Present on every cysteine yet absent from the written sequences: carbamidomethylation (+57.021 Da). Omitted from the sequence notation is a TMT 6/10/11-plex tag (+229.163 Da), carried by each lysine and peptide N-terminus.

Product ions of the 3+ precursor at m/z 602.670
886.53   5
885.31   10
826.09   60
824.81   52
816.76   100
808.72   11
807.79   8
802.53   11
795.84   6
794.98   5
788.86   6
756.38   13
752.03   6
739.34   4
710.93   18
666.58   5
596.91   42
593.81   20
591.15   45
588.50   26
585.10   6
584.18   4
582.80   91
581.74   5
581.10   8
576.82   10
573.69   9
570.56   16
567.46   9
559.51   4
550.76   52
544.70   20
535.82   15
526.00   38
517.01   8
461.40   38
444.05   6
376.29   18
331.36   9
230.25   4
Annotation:
331.36,y3^2 +KER
461.40,y5^2 +ME
526.00,y6^2 +E
710.93,y9^2 +IQE
756.38,b4
885.31,b5 +E
573.69,b7^2 +ME
752.03,b8^2 +K
816.76,b9^2 +E
544.70,b9^3
739.34,b4-NH3
596.91,precursor-H2O^3
Sequences that fit: {"RIQEEMEKER": "high"}
Molecular formula: C70[13C]8H134N20[15N]2O24S
Intensity explained: 37%
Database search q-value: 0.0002
Measured neutral mass: 1804.988 Da
Order not fixed by the main ion series: I2-E4, M6-E7

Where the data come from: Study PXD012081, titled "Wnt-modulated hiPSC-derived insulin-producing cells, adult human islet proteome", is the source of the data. Material from Homo sapiens was analysed. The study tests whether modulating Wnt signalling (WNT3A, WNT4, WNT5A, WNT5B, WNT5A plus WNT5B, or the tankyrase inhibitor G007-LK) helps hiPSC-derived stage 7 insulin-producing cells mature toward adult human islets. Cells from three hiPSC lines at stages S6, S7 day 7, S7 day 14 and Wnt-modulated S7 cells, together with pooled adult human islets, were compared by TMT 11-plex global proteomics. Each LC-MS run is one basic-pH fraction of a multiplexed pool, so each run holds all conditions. Experimental condition: run type: fraction series; material: hiPSC-derived pancreatic endocrine cells and adult pancreatic islets (mixed in TMT pool); extract: basic pH reversed-phase peptide fraction. Cleaved with trypsin. Fragmentation by CID; spectra measured on Orbitrap Fusion. Low-resolution MS/MS; allow 0.5 m/z on fragment masses.